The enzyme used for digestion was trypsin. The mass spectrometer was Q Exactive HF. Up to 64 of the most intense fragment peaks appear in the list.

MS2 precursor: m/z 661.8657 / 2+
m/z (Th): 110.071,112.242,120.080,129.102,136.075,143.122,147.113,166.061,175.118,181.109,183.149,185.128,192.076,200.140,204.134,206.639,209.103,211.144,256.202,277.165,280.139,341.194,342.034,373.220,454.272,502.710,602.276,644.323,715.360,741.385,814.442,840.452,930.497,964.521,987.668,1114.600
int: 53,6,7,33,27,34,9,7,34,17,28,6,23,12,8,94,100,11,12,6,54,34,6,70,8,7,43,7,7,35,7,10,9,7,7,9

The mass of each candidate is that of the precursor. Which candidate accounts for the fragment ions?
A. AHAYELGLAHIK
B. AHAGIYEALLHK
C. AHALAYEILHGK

The answer is AHALAYEILHGK, option C. Matches among the b and y ions: 3 for A, 3 for B and 7 for C.

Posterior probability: 99%
Assigned peaks:
H immonium: 110.071
y1-H2O: 129.102
Y immonium: 136.075
y1: 147.113
a2: 181.109
y2: 204.134
b2: 209.103
b3: 280.139
y3: 341.194
y4: 454.272
y8: 930.497
b9-H2O: 964.521